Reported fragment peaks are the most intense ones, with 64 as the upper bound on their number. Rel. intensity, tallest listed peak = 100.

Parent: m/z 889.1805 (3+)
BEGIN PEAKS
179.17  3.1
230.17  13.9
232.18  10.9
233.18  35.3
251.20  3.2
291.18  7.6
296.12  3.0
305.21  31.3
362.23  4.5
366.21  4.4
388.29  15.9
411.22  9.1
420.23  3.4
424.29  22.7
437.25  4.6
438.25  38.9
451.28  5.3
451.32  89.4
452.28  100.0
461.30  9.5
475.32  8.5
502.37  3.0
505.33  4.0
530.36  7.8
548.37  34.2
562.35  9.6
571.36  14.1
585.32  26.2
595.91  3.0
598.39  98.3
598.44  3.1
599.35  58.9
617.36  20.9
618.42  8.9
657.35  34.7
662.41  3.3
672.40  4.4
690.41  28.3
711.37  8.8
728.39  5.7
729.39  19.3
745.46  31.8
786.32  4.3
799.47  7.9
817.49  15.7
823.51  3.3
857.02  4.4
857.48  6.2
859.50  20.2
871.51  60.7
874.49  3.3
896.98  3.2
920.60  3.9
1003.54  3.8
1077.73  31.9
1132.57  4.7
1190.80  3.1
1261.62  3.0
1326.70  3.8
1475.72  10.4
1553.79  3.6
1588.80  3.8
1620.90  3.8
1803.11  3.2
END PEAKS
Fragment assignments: 305.21 tag ion, 362.23 b(1)+, 451.32 y(1)+, 475.32 b(2)+, 530.36 y(2)-H2O+, 548.37 y(2)+, 562.35 b(3)+, 595.91 y(5)++, 662.41 a(4)+, 672.40 b(4)-H2O+, 690.41 b(4)+, 874.49 b(6)+, 1003.54 b(7)+, 1077.73 y(4)+, 1132.57 b(8)+, 1190.80 y(5)+, 1261.62 b(9)+, 1475.72 b(11)+, 1588.80 b(12)+
Leading candidate: [TMTpro]-GLSQPSEEEVDIPK[TMTpro]PK[TMTpro]
Est. probability: 0.99
Modifications: a TMTpro tag on the N-terminus, a TMTpro tag on K14 and a TMTpro tag on K16 | Molecular formula: C100[13C]21H200N22[15N]6O37 | Precursor mass error: +1.5 ppm | Share of listed intensity explained: 27% | Cleavages seen: 12 of 15 | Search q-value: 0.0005 | From protein: Nucleolar RNA helicase 2 (Ddx21, Q9JIK5) | Specificity: one end was not made by the enzyme | Order taken from the database: P5-S6, V10-D11, P13-K14

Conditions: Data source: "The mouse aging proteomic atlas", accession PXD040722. The material is from Mus musculus. Protein digestion was performed with trypsin. Spectrometer: Orbitrap Fusion Lumos.